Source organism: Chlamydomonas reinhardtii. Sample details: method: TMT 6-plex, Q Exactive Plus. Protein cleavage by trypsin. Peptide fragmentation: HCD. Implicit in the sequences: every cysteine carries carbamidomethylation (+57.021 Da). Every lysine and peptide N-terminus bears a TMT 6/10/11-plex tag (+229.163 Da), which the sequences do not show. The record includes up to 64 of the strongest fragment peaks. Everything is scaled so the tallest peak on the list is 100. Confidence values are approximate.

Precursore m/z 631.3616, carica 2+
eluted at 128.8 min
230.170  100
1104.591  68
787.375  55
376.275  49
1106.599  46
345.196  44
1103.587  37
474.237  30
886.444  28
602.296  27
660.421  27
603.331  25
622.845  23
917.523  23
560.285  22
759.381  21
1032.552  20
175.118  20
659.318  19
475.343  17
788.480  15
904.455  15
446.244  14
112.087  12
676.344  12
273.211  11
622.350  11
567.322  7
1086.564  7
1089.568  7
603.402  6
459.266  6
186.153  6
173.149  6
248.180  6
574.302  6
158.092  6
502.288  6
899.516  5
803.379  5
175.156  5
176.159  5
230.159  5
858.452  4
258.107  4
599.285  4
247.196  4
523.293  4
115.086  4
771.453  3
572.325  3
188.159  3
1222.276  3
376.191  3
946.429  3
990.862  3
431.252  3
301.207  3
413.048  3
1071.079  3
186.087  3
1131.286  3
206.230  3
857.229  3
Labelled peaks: 158.092 [internal QG-CO]; 186.087 [internal QG]; 230.170 [intact tag]; 258.107 [internal EQ]; 345.196 [b1]; 376.275 [y1]; 446.244 [a2]; 459.266 [y6 2+]; 474.237 [b2]; 475.343 [y2]; 574.302 [a3]; 602.296 [b3]; 603.402 [y3]; 622.350 [parent-H2O 2+]; 622.845 [parent-NH3 2+]; 659.318 [b4]; 660.421 [y4]; 759.381 [a5]; 771.453 [y5-NH3]; 787.375 [b5]; 788.480 [y5]; 858.452 [a6]; 886.444 [b6]; 899.516 [y6-H2O]; 917.523 [y6]
Possible identities:
  DEQGQVK: almost certain
Mods: only the fixed ones | Chemical formula: C48[13C]8H94N12[15N]2O18 | Precursor mass error: +0.5 ppm | Protein match: Dynein regulatory complex protein 1 (DRC1, P0DL09) | Position in protein: 506-512 | Organism: Chlamydomonas reinhardtii | Precursor neutral mass: 1260.709 Da